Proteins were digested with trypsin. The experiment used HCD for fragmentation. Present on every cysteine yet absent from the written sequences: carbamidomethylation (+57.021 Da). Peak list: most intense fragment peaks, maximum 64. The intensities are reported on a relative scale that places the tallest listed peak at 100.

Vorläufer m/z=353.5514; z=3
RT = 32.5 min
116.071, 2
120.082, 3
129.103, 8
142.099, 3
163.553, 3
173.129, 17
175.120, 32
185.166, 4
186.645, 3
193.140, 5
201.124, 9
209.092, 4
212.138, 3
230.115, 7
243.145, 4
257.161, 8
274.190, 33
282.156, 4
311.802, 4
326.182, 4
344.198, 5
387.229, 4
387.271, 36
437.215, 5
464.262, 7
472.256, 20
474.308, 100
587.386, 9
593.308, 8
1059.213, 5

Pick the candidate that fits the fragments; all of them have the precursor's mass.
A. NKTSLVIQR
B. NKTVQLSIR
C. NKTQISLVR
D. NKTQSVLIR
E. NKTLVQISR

NKTQISLVR, labeled C.

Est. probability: 99%
Annotated peaks: 175.120 = y(1), 274.190 = y(2), 387.271 = y(3), 474.308 = y(4), 587.386 = y(5), 243.145 = b(2), 344.198 = b(3), 472.256 = b(4), 257.161 = y(2)-NH3, 326.182 = b(3)-H2O, 173.129 = internal IS-CO, 201.124 = internal IS, 230.115 = internal TQ